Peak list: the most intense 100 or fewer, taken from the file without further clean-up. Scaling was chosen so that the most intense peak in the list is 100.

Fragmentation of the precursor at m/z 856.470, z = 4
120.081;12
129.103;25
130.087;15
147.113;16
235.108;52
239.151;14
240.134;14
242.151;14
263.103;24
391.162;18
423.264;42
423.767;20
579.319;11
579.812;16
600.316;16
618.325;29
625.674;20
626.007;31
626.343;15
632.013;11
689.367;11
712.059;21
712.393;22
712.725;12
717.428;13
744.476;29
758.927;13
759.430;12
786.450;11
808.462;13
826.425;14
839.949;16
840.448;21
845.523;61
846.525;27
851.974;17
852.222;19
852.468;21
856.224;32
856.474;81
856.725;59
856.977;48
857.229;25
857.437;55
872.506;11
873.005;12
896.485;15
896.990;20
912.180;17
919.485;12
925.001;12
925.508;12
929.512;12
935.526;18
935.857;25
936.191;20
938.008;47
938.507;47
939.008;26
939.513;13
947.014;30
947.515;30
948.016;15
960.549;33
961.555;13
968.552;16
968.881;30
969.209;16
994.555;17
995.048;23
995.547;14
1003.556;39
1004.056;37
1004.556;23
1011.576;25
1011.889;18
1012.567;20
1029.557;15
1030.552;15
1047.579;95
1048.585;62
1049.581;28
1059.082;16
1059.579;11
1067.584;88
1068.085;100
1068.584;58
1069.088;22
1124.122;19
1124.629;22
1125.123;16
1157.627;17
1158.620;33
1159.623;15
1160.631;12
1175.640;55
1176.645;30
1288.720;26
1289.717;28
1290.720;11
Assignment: DFQKVAHFIHRGIELTLQIQSDTGVRATLK picked at isotope +1 - 90%
Monoisotopic mass: 3420.8630 Da; Explained intensity: 84%; Observed mass: 3421.851 Da (M+1 peak); Stretches of unproven order: D1-F2, F8-E14, G24-L29
Peak labels:
120.081  immonium F
129.103  y1-H2O
130.087  y1-NH3
147.113  y1
235.108  a2
242.151  internal LQ
263.103  b2
391.162  b3
423.264  y8++
423.767  y8++ M+1
579.319  y11-H2O++
579.812  y11-NH3++
600.316  b5-H2O
618.325  b5
689.367  b6
712.059  b18+++
712.393  b18+++ M+1
712.725  b18+++ M+2
744.476  y7
826.425  b7
839.949  b14++
840.448  b14++ M+1
845.523  y8
846.525  y8 M+1
851.974  precursor-NH3++++
852.222  precursor-NH3++++ M+1
852.468  precursor-NH3++++ M+2
856.224  precursor++++
856.474  precursor++++ M+1
856.725  precursor++++ M+2
856.977  precursor++++ M+3
872.506  y16++
873.005  y16++ M+1
896.485  b15++
896.990  b15++ M+1
935.526  y25+++
935.857  y25+++ M+1
936.191  y25+++ M+2
938.008  b16-H2O++
938.507  b16-H2O++ M+1
939.008  b16-H2O++ M+2
939.513  b16-H2O++ M+3
947.014  b16++
947.515  b16++ M+1
948.016  b16++ M+2
960.549  y9
961.555  y9 M+1
968.552  y26+++
968.881  y26+++ M+1
969.209  y26+++ M+2
994.555  b17-H2O++
995.048  b17-NH3++
995.547  b17-NH3++ M+1
1003.556  b17++
1004.056  b17++ M+1
1004.556  b17++ M+2
1047.579  y10
1048.585  y10 M+1
1049.581  y10 M+2
1059.082  b18-NH3++
1059.579  b18-NH3++ M+1
1067.584  b18++
1068.085  b18++ M+1
1068.584  b18++ M+2
1069.088  b18++ M+3
1124.122  b19++
1124.629  b19++ M+1
1125.123  b19++ M+2
1157.627  y11-H2O
1158.620  y11-NH3
1159.623  y11-NH3 M+1
1160.631  y11-NH3 M+2
1175.640  y11
1176.645  y11 M+1
1288.720  y12
1289.717  y23-H2O++

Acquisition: The sample is from Homo sapiens. Cleavage enzyme: trypsin. Ion dissociation was performed by HCD.